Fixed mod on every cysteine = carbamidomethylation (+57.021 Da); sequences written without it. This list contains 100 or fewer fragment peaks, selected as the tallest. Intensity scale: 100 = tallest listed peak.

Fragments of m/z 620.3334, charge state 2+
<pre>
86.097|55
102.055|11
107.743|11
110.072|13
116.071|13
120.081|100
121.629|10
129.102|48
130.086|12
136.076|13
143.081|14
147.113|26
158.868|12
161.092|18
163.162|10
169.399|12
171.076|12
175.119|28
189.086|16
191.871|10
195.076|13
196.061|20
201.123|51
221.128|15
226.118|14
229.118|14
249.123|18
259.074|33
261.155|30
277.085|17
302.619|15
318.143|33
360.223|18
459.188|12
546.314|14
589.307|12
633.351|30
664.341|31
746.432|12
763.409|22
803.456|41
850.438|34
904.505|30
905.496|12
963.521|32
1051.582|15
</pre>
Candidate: STFTGISSVVNK (prob. 99%)
Modified residues: none; Chemical formula: C54H90N14O19; Calculated mass: 1238.6507 Da; Share of listed intensity explained: 59%; Bond coverage: 9 of 11; Source protein: Mitochondrial thiamine pyrophosphate carrier 1 (ASPBRDRAFT_143710, A0A1L9UVA5); Residues: 219-230; Taxon: Aspergillus brasiliensis; Measured neutral mass: 1238.652 Da
Interpreted peaks:
m/z 86.097: Imm-L/I
m/z 120.081: Imm-F
m/z 129.102: y1-H2O
m/z 130.086: y1-NH3
m/z 147.113: y1
m/z 161.092: a2
m/z 171.076: b2-H2O
m/z 189.086: b2
m/z 201.123: internal-IS
m/z 221.128: internal-TF-CO
m/z 249.123: internal-TF
m/z 261.155: y2
m/z 318.143: b3-H2O
m/z 360.223: y3
m/z 546.314: y5
m/z 589.307: b6-H2O
m/z 633.351: y6
m/z 746.432: y7
m/z 803.456: y8
m/z 904.505: y9
m/z 1051.582: y10
Further peaks fit a co-eluting peptide: EM[+15.9949]LSVSGTIMR, 2+, precursor 620.31. Ions: y1 175.119, b2 277.085, y6 664.341, y7 763.409, y8 850.438, y9 963.521

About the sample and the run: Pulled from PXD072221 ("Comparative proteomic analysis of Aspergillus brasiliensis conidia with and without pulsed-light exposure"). In terms of species, the sample is from Aspergillus brasiliensis CBS 101740. The sample: strain: CBS 101740; material: conidia; treatment: pulsed light; dose: 1.24 J/cm2. Protease used: trypsin. Acquisition was done on Q Exactive HF.